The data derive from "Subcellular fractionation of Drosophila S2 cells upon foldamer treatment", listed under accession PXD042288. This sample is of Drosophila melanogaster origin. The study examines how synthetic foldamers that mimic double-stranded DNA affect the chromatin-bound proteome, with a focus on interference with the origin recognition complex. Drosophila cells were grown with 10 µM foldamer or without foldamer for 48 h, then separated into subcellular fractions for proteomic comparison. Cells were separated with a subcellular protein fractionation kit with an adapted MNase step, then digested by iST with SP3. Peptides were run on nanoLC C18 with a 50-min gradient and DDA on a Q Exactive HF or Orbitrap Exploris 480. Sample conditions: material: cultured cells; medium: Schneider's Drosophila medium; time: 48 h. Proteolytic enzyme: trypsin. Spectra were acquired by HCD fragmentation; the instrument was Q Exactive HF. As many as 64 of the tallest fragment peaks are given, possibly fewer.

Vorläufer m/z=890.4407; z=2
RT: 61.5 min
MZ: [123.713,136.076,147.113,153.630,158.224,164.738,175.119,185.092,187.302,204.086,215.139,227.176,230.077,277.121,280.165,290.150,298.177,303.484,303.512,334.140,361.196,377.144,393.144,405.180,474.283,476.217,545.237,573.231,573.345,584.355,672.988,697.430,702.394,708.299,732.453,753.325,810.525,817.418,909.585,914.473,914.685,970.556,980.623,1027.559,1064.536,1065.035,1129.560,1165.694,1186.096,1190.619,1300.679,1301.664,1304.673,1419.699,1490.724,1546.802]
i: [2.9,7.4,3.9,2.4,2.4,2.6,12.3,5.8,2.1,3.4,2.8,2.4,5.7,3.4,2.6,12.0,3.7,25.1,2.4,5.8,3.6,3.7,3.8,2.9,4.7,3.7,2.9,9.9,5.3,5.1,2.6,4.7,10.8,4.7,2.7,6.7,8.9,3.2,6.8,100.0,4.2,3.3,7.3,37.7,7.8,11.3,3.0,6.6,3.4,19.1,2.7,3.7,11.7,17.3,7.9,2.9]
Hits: {"AAFADNYLPDEVLWR": 0.99}
Chemical formula: C83H118N20O24 | Theoretical neutral mass: 1778.8628 Da | Mass error: +2.3 ppm | Cleavages seen: 11 of 14 | From protein: Asparagine synthetase [glutamine-hydrolyzing] (AsnS, Q7KTW9) | Location: 449-463 | Observed mass: 1778.867 Da
Peak annotations: imm(Y) = 136.076, y(1) = 175.119, internal DN = 230.077, b(3) = 290.150, internal FAD = 334.140, y(2) = 361.196, internal DNY = 393.144, internal AFAD = 405.180, y(3) = 474.283, b(5) = 476.217, b(6)-NH3 = 573.231, y(4) = 573.345, y(5) = 702.394, b(7) = 753.325, y(6) = 817.418, y(7) = 914.473, y(8) = 1027.559, y(9) = 1190.619, y(10) = 1304.673, b(13) = 1419.699, y(12) = 1490.724